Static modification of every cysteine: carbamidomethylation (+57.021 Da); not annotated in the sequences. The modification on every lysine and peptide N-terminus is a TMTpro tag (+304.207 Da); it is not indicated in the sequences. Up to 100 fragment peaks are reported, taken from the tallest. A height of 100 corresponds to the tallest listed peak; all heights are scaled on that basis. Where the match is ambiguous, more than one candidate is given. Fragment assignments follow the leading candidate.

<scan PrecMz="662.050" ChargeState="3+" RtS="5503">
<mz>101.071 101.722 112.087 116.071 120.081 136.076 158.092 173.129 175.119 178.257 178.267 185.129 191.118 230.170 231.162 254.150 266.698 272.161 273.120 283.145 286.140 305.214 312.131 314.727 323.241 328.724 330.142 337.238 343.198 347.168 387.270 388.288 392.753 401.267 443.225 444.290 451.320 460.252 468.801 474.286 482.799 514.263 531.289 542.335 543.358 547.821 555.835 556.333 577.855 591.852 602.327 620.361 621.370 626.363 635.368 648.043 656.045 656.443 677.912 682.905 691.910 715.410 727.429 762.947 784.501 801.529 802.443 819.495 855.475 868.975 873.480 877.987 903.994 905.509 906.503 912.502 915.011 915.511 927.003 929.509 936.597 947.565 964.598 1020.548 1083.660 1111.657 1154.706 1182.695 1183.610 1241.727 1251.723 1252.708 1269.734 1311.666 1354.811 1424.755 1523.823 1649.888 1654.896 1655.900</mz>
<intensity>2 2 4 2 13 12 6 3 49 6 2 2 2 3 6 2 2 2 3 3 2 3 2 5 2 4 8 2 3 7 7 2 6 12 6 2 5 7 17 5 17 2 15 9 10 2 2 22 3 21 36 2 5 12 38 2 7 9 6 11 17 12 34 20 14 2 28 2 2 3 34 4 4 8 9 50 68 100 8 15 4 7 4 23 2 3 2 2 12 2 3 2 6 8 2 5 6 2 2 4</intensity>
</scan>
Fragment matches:
175.119 y1
347.168 y3
460.252 y4
531.289 y5
602.327 y6
715.410 y7
802.443 y8
873.480 y9
1020.548 y10
1183.610 y11
1311.666 y12
1424.755 y13
1523.823 y14
231.162 b1(2+)
337.238 b3(2+)
801.529 b4
401.267 b4(2+)
964.598 b5
482.799 b5(2+)
1111.657 b6
556.333 b6(2+)
1182.695 b7
591.852 b7(2+)
1269.734 b8
635.368 b8(2+)
691.910 b9(2+)
727.429 b10(2+)
762.947 b11(2+)
819.495 b12(2+)
905.509 b14(2+)
158.092 y1-NH3
273.120 y2-NH3
330.142 y3-NH3
443.225 y4-NH3
514.263 y5-NH3
855.475 y9-H2O
543.358 b2-NH3
656.443 b3-NH3
328.724 b3-NH3(2+)
784.501 b4-NH3
392.753 b4-NH3(2+)
947.565 b5-NH3
474.286 b5-NH3(2+)
547.821 b6-NH3(2+)
1251.723 b8-H2O
1252.708 b8-NH3
626.363 b8-H2O(2+)
682.905 b9-H2O(2+)
936.597 a5
1083.660 a6
1154.706 a7
1241.727 a8
656.045 prec-H2O(3+)
185.129 int IA
254.150 int ASI-H2O
272.161 int ASI
286.140 int IGD
343.198 int ASIA
101.071 immonium Q
112.087 immonium R-NH3
120.081 immonium F
136.076 immonium Y
305.214 whole tag
Best match: RVIQYFASIAAIGDR, probability 99%
Elemental formula: C84[13C]7H147N23[15N]2O24 | Matched intensity: 63% | Backbone bonds with an ion: 13 of 14 | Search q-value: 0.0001 | Taxon: Mus musculus | Residues whose order the peaks leave open: G13-D14

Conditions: This one is from Mus musculus. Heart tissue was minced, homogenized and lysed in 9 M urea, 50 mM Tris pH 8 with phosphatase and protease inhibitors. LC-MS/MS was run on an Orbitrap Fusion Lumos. Conditions of this sample: material: heart. Cleavage enzyme: trypsin. Note that the data were acquired on Orbitrap Fusion Lumos with HCD fragmentation.